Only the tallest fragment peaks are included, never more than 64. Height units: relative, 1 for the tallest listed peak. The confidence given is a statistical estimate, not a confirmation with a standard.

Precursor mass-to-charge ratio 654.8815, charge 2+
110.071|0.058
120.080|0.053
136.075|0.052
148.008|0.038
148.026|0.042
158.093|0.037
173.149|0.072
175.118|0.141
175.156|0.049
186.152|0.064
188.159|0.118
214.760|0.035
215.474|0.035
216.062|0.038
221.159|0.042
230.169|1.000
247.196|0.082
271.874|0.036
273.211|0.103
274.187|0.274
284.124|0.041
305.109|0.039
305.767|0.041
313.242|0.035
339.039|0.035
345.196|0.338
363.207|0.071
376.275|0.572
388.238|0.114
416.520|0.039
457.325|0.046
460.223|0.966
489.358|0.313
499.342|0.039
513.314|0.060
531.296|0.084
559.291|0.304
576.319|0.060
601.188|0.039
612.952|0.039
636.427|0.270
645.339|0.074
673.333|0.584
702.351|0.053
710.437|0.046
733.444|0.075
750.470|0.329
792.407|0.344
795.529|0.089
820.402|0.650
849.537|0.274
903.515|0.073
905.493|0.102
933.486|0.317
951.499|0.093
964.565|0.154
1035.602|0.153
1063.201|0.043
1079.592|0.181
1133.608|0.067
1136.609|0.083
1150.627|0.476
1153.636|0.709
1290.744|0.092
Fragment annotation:
376.275 → y(1) +K(+229.16)
489.358 → y(2) +L
636.427 → y(3) +F
750.470 → y(4) +N
849.537 → y(5) +V
964.565 → y(6) +D
345.196 → b(1) +(+229.16)-D
460.223 → b(2) +D
559.291 → b(3) +V
673.333 → b(4) +N
820.402 → b(5) +F
933.486 → b(6) +L
733.444 → y(4)-NH3
531.296 → a(3)
645.339 → a(4)
792.407 → a(5)
905.493 → a(6)
120.080 → F immonium
230.169 → whole tag
Proposed peptide: (+229.16)-DDVNFLK(+229.16) [99%]
Modified residues: a TMT 6/10/11-plex tag on the N-terminus and a TMT 6/10/11-plex tag on K7; Theoretical neutral mass: 1307.7491 Da; Bonds covered: 6 of 6; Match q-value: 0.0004; Measured neutral mass: 1307.748 Da; Order not fixed by the main ion series: none

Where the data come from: enzyme=trypsin. Instrument for these spectra: Orbitrap Fusion Lumos.